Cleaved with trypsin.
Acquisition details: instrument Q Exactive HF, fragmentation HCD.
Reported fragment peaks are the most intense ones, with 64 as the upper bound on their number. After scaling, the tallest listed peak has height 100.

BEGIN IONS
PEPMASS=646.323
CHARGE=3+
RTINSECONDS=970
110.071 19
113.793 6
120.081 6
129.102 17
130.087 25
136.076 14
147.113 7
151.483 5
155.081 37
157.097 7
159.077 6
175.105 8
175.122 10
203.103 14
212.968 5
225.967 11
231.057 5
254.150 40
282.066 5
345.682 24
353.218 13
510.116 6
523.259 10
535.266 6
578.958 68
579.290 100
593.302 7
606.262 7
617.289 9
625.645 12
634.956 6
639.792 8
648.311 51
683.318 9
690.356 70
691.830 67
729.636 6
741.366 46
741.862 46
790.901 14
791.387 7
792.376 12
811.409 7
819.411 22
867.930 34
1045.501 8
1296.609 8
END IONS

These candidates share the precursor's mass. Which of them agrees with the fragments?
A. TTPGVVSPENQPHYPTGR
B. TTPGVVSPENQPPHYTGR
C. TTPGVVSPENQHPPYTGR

Choice C, TTPGVVSPENQHPPYTGR.

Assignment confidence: secure, 99%
Matched peaks:
m/z 175.12: y1 +R
m/z 593.30: y5
m/z 690.36: y6 +P
m/z 345.68: y6++
m/z 535.27: y9++ +NQH
m/z 648.31: y11++ +PE
m/z 691.83: y12++ +S
m/z 741.37: y13++ +V
m/z 790.90: y14++ +V
m/z 819.41: y15++ +G
m/z 867.93: y16++ +P
m/z 578.96: y16+++
m/z 203.10: b2 +TT
m/z 639.79: y11-NH3++
m/z 683.32: y12-NH3++
m/z 175.11: a2
m/z 129.10: internal-GV-CO
m/z 155.08: internal-PG
m/z 157.10: internal-GV
m/z 159.08: internal-TG
m/z 254.15: internal-PGV
m/z 353.22: internal-PGVV
m/z 606.26: internal-PENQH
m/z 110.07: imm(H)
m/z 136.08: imm(Y)
m/z 579.29: y16+++ isotope
m/z 741.86: y13++ isotope